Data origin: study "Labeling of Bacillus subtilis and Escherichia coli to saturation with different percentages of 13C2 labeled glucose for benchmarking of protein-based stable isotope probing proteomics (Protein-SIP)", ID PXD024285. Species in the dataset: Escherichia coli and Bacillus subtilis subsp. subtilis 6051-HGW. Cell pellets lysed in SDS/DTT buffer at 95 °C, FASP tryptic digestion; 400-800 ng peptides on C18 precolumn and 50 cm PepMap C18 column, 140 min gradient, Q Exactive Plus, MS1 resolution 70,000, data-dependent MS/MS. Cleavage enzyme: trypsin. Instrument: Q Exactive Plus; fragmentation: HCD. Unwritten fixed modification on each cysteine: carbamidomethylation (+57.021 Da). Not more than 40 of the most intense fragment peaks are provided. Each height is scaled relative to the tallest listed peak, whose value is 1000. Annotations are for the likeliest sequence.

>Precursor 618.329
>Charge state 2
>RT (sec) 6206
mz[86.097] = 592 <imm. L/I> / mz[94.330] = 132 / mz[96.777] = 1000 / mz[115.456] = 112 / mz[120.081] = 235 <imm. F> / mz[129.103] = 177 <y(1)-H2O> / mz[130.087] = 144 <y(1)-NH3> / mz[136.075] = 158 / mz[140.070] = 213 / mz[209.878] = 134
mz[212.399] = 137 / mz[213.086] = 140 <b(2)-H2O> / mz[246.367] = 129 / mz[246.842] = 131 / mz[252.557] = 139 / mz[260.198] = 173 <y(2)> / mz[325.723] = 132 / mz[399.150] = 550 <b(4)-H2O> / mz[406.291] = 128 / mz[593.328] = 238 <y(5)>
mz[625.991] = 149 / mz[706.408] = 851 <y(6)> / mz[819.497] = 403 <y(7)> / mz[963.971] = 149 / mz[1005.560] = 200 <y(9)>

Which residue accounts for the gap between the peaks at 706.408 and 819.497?
Peak-to-peak difference 113.089; matches leucine or isoleucine (L/I), residue mass 113.084.

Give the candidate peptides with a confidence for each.
ETADILDAFIK
Estimated confidence: 99%

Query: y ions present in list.
y2, y5, y6, y7 and y9.

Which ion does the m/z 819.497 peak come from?
At m/z 819.497: y(7), corresponding to the last 7 residues (ILDAFIK), charge 1+.